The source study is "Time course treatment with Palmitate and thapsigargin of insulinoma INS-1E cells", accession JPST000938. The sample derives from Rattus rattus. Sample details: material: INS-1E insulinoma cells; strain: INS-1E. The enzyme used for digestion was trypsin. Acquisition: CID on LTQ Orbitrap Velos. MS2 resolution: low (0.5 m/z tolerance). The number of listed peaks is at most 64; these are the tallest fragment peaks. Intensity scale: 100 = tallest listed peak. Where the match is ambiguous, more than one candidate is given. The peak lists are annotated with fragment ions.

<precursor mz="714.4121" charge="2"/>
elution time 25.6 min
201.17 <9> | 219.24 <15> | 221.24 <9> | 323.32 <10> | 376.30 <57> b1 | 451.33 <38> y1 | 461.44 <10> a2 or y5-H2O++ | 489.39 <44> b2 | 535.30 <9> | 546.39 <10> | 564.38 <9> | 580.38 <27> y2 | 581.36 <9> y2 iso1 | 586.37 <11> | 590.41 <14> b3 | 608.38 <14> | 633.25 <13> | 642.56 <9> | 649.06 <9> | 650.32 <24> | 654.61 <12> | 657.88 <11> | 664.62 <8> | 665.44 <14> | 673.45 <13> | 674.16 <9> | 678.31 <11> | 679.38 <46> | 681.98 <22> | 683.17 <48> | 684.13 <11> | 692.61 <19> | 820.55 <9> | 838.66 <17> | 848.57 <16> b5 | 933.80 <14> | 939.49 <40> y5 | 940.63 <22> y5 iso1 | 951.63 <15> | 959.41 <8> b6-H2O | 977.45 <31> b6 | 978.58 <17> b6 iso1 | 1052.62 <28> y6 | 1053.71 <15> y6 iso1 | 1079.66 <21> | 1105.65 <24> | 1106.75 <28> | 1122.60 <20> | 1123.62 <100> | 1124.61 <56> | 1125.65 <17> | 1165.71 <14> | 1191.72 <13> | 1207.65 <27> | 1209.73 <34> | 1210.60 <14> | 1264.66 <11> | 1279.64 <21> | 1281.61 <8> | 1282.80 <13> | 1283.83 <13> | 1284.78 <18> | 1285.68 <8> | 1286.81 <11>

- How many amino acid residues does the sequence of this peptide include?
  Peptide length = 7 residues.

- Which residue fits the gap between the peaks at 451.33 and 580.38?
  That is a gap of 129.05, so it matches glutamate (E) (residue mass 129.04).

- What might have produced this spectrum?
  [iTRAQ8plex]-AITEEEK[iTRAQ8plex]
Confidence: firm

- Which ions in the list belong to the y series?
  y1, y2, y5 and y6.

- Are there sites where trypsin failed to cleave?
  Zero.

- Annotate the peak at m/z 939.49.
  m/z 939.49 corresponds to y5, i.e. the last 5 residues (TEEEK), charge 1+.

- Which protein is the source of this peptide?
  Large ribosomal subunit protein eL13 (Rpl13, P41123, Rattus norvegicus), residues 168 to 174; number of other genes with the same peptide: 5.